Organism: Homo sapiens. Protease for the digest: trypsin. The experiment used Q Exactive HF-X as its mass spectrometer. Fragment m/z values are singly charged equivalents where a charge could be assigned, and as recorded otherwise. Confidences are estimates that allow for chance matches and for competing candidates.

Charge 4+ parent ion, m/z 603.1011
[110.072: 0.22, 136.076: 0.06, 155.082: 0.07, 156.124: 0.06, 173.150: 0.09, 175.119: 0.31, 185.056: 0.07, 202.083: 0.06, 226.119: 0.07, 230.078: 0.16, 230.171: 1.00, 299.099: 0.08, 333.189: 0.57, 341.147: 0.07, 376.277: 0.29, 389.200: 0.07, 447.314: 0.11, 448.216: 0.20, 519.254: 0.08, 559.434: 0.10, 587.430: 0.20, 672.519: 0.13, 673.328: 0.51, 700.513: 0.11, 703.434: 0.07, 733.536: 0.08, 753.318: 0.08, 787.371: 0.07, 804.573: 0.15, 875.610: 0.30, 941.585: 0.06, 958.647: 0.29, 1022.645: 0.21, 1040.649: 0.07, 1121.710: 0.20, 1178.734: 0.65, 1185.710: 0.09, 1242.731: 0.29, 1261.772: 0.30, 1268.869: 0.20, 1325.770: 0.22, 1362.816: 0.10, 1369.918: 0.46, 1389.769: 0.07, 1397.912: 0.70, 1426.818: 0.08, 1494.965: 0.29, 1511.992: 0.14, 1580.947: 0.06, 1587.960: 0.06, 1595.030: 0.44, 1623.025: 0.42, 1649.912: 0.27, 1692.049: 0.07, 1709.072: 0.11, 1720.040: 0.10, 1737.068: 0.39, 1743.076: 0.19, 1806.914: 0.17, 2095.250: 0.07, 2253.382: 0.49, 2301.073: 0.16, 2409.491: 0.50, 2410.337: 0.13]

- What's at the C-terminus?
  R, arginine.

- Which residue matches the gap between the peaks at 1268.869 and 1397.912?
  The separation is 129.043, consistent with glutamate (E) at residue mass 129.043.

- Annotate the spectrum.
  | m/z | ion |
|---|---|
| 175.119 | y1+ +R |
| 333.189 | y3+ +SA |
| 448.216 | y4+ +N[Deamidated] |
| 519.254 | y5+ +A |
| 673.328 | y7+ +PG |
| 787.371 | y8+ +N |
| 587.430 | b1+ +[TMT6plex]-K[TMT6plex] |
| 700.513 | b2+ +L |
| 1268.869 | b5+ +PK[TMT6plex]N |
| 1397.912 | b6+ +E |
| 1494.965 | b7+ +P |
| 1623.025 | b8+ +Q |
| 1737.068 | b9+ +N |
| 1720.040 | b9-NH3+ |
| 559.434 | a1+ |
| 672.519 | a2+ |
| 1369.918 | a6+ |
| 1595.030 | a8+ |
| 1709.072 | a9+ |
| 226.119 | internal PGA |
| 341.147 | internal NEP |
| 230.171 | intact tag |

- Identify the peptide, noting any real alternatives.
  [TMT6plex]-K[TMT6plex]LPK[TMT6plex]NEPQNPGAN[Deamidated]SAR
Reliability: near certain, 99%
Could also be: none close

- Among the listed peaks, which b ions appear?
  b1, b2, b5, b6, b7, b8 and b9.

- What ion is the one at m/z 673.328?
  m/z 673.328 is identified as y7+, representing the last 7 residues (PGANSAR), charge 1+.

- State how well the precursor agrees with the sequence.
  We calculate m/z 603.1009, so the error is +0.4 ppm.